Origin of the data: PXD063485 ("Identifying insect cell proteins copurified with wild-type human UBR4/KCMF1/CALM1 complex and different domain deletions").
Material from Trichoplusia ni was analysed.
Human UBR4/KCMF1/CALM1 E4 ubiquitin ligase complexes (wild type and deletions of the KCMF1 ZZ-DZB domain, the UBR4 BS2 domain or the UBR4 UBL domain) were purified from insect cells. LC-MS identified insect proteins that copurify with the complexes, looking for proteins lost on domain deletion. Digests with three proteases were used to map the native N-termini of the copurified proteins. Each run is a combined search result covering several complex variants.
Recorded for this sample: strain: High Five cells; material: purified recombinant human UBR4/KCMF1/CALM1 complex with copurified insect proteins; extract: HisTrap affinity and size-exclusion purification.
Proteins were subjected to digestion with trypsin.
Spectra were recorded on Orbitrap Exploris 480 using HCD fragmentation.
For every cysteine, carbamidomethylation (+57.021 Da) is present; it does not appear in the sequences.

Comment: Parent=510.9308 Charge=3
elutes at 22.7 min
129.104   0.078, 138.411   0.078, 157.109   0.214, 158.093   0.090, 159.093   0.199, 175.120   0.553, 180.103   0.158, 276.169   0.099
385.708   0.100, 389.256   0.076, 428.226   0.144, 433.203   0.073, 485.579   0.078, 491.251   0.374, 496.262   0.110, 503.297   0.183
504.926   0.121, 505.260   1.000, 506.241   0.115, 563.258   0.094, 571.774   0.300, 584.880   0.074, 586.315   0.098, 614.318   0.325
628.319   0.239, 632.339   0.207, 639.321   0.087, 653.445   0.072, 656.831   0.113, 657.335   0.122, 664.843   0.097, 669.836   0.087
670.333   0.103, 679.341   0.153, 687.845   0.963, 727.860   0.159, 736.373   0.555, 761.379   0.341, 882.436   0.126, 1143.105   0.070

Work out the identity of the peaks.
157.11: y(1)-H2O, 158.09: y(1)-NH3, 159.09: W immonium, 175.12: y(1), 276.17: y(2), 385.71: b(6)++, 389.26: y(3), 428.23: b(4), 503.30: y(4), 504.93: precursor-H2O+++, 505.26: precursor-NH3+++, 506.24: b(8)-NH3++, 563.26: b(9)-NH3++, 571.77: b(9)++, 586.32: a(5), 614.32: b(5), 628.32: b(10)++, 632.34: y(5), 639.32: y(10)++, 669.84: b(11)-H2O++, 670.33: b(11)-NH3++, 679.34: y(11)-NH3++, 687.85: y(11)++, 761.38: y(6), 882.44: b(7)-NH3

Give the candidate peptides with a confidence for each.
RPSSWREENITR (99%)